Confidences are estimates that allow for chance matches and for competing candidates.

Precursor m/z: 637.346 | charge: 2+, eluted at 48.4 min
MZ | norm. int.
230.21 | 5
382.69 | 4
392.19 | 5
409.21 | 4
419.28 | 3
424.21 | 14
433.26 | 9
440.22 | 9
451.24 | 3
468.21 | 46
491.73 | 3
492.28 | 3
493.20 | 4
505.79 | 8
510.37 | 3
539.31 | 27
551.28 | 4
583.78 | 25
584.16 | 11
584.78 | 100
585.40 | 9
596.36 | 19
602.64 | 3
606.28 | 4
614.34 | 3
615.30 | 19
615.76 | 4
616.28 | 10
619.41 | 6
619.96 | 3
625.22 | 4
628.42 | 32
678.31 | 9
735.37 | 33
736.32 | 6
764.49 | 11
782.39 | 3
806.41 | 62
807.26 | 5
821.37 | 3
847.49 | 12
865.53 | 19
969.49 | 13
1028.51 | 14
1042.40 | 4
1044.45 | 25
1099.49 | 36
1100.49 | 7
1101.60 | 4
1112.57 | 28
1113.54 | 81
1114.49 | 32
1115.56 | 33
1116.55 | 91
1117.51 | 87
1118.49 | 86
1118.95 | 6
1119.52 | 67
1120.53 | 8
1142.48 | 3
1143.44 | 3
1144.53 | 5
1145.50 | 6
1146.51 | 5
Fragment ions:
| m/z | ion |
|---|---|
| 409.21 | y3 |
| 510.37 | y4 |
| 678.31 | y6 |
| 735.37 | y7 |
| 806.41 | y8 |
| 468.21 | b1 |
| 539.31 | b2 |
| 596.36 | b3 |
| 764.49 | b5 |
| 865.53 | b6 |
| 1028.51 | b7 |
| 1099.49 | b8 |
| 392.19 | y3-NH3 |
| 492.28 | y4-H2O |
| 493.20 | y4-NH3 |
| 847.49 | b6-H2O |
| 440.22 | a1 |
| 628.42 | parent-H2O(2+) |
| 736.32 | y7 iso1 |
| 807.26 | y8 iso1 |
| 1100.49 | b8 iso1 |
Leading candidate: [+304.2071]-YAGPATYAR
Probability correct: 0.99
PTMs: a TMTpro tag on the N-terminus | Formula: C52[13C]7H89N13[15N]2O16 | Calculated monoisotopic mass: 1272.6787 Da | Intensity explained: 30% | Bonds covered: 7 of 8 | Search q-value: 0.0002 | Protein: Agmatinase (KY5_2908c, A0A291Q8T0) | Taxon: Streptomyces formicae | Precursor neutral mass: 1272.677 Da | Residues whose order the peaks leave open: P4-A5

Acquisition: The sample was obtained from Streptomyces formicae. Conditions of this sample: material: whole-cell biomass; medium: SFM agar; time: 5 days growth. Protease used: trypsin. The fragmentation method was CID, and the measurements were made on Orbitrap Eclipse. MS2 resolution: low (0.5 m/z tolerance).